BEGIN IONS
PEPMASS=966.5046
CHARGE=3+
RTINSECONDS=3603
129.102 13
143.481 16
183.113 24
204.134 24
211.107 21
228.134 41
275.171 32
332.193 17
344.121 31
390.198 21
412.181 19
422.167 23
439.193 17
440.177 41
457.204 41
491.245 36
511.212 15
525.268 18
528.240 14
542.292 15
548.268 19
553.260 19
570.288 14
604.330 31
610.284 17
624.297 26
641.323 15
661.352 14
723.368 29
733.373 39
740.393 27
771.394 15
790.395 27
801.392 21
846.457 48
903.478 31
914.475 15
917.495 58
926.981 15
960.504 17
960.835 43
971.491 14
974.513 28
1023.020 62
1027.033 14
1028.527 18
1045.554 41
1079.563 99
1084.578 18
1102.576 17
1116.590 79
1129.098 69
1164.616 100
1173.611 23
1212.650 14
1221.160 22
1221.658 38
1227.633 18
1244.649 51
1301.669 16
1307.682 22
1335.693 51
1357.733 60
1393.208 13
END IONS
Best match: LNGGDIAVLC(cam)QDK(cam)VLQAQALELTDAGK
Conf.: 50%
Alternative assignments: LNGGDIAVLC(cam)QD(cam)KVLQAQALELTDAGK (20%); anything else (30%)
Too few site-determining ions to place the modification firmly.
Precursor neutral mass: 2896.492 Da
Fragment ions (top candidate): 129.102: y1-H2O, 204.134: y2, 211.107: b2-NH3, 228.134: b2, 275.171: y3, 344.121: NGGD internal, 390.198: y4, 439.193: b5-H2O, 440.177: b5-NH3, 457.204: b5, 491.245: y5, 542.292: a6, 553.260: b6-NH3, 570.288: b6, 604.330: y6, 624.297: b7-NH3, 641.323: b7, 723.368: b8-NH3, 733.373: y7, 740.393: b8, 846.457: y8, 917.495: y9, 926.981: b17++, 960.504: precursor-H2O+++, 960.835: precursor-NH3+++, 1023.020: y18++, 1028.527: y10-NH3, 1045.554: y10, 1079.563: y19++, 1116.590: y11, 1129.098: y20++, 1164.616: y21++, 1212.650: y22-NH3++, 1221.160: y22++, 1221.658: y22++ isotope, 1244.649: y12, 1335.693: y25++, 1357.733: y13

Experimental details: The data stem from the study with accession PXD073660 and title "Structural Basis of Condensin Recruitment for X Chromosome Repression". The specimen is from Caenorhabditis elegans. The study asks how the C. elegans dosage compensation condensin IDC is recruited to the X chromosomes and identifies SDC-3 as an adaptor binding the DPY-27 elbow. Purified recombinant condensin IDC subcomplexes and SDC-3 fragments were cross-linked with BS3 and analysed by cross-linking mass spectrometry to support cryo-EM structural modelling. Recorded for this sample: treatment: BS3 cross-linking; dose: 0.5 mM BS3; extract: in-gel trypsin digest of cross-linked bands. Proteolytic enzyme: trypsin. For these measurements the instrument was Orbitrap Ascend.